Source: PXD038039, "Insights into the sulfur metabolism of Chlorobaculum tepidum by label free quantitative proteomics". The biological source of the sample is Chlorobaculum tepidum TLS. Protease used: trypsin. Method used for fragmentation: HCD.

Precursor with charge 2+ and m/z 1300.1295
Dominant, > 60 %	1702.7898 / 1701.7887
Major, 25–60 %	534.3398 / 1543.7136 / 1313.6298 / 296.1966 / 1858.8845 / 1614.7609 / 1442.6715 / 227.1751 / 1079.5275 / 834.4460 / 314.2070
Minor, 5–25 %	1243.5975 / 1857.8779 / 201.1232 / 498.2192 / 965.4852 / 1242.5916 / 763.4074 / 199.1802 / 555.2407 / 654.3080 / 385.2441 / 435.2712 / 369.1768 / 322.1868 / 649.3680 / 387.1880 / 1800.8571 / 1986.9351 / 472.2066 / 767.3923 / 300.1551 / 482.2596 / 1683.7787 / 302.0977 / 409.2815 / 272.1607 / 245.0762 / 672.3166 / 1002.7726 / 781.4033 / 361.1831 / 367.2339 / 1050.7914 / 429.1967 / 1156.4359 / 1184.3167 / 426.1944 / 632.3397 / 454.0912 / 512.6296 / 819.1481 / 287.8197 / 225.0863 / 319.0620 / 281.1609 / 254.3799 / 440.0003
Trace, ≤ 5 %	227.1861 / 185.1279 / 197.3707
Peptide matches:
1) ILSIADEGVSATEAYNMANDVLFR [90%]
Mods: none
Error: -7.4 ppm
Backbone bonds with an ion: 20 of 23
Protein: Cell division protein FtsZ (ftsZ, Q8KGD8)
Residues: 175-198
Organism: Chlorobaculum tepidum
Observed mass: 2598.244 Da
Order taken from the database: I4-D6, F23-R24
Peaks accounted for: internal-IA at 185.13, a2 at 199.18, internal-LS at 201.12, b2 at 227.18, internal-DE at 245.08, internal-SIA at 272.16, b3-H2O at 296.20, internal-IAD at 300.16, internal-DEG at 302.10, b3 at 314.21, y2 at 322.19, internal-LSIA at 385.24, internal-SIAD at 387.19, b4-H2O at 409.28, internal-IADE at 429.20, y3 at 435.27, y4 at 534.34, y5-NH3 at 632.34, y5 at 649.37, y6 at 763.41, b8-H2O at 781.40, y7 at 834.45, y8 at 965.49, y9 at 1079.53, y10 at 1242.59, y23++ at 1243.60, y11 at 1313.63, y12 at 1442.67, y13 at 1543.71, y14 at 1614.76, y15-H2O at 1683.78, y15 at 1701.79, y15 13C at 1702.79, y16 at 1800.86, y17 at 1857.88, y17 13C at 1858.88, y18 at 1986.94